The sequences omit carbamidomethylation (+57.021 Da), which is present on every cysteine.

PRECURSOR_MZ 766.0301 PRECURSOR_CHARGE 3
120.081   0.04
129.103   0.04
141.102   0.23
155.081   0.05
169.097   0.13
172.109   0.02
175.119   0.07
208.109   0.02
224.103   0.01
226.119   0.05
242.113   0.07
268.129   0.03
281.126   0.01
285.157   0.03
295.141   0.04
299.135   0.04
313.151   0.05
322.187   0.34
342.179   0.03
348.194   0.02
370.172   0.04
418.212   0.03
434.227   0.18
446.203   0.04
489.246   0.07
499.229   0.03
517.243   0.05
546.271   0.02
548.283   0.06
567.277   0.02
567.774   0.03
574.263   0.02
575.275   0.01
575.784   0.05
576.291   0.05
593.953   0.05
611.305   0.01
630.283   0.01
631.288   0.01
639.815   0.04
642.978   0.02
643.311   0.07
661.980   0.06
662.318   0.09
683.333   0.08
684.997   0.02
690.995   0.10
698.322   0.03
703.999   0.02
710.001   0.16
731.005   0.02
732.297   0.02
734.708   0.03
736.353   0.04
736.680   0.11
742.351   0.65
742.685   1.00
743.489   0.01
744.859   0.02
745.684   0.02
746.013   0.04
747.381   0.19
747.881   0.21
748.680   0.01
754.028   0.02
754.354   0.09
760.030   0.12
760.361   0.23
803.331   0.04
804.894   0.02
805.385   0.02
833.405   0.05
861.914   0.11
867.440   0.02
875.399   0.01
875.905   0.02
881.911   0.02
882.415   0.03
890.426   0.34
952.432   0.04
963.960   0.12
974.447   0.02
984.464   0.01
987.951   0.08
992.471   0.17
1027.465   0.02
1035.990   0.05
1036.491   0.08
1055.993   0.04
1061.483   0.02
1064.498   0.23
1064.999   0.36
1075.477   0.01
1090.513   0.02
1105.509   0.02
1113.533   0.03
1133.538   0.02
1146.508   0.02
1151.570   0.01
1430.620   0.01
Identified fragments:
175.119  y1 +R
322.187  y2 +F
548.283  y4 +PE
867.440  y6 +YR
434.227  y6++
575.784  y9++ +PGE
611.305  y10++ +A
639.815  y11++ +G
683.333  y12++ +S
747.381  y13++ +K
804.894  y14++ +D
833.405  y15++ +G
861.914  y16++ +G
890.426  y17++ +G
963.960  y18++ +F
992.471  y19++ +G
1035.990  y20++ +S
690.995  y20+++
1064.498  y21++ +G
710.001  y21+++
742.351  y22+++ +P
169.097  b2 +AP
226.119  b3 +G
313.151  b4 +S
370.172  b5 +G
517.243  b6 +F
574.263  b7 +G
631.288  b8 +G
803.331  b10 +GD
1075.477  b13 +KSG
1146.508  b14 +A
987.951  b21++
1061.483  b22++ +F
1036.491  y8-NH3
1133.538  y9-NH3
567.277  y9-NH3++
881.911  y17-NH3++
1027.465  y20-NH3++
1055.993  y21-NH3++
208.109  b3-H2O
295.141  b4-H2O
499.229  b6-H2O
141.102  a2
285.157  a4
342.179  a5
489.246  a6
546.271  a7
760.030  precursor-H2O+++
760.361  precursor-NH3+++
155.081  internal PG
224.103  internal PGS-H2O
242.113  internal PGS
299.135  internal PGSG
446.203  internal PGSGF
120.081  immonium F
567.774  y9-NH3++ iso1
576.291  y9++ iso1
742.685  y22+++ iso1
747.881  y13++ iso1
882.415  y17-NH3++ iso1
1064.999  y21++ iso1
Proposed sequence: APGSGFGGGDKSGAPGEYRPEFR
Estimated confidence: 99%
Modifications: none
Chemical formula: C100H146N30O33
Theoretical neutral mass: 2295.0669 Da
Error: +0.7 ppm
Intensity explained: 85%
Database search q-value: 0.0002
From protein: Plectin/eS10 N-terminal domain-containing protein (AXG93_773s1910, A0A176WA08)
Position in protein: 149-171
Species: Marchantia polymorpha
Measured neutral mass: 2295.068 Da
Order not fixed by the main ion series: P15-E17, Y18-R19, P20-E21

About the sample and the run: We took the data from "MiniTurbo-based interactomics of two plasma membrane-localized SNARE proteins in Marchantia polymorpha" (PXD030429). Taxon: Marchantia polymorpha. Proteolysis was carried out with trypsin. Which instrument and fragmentation? Q Exactive and HCD.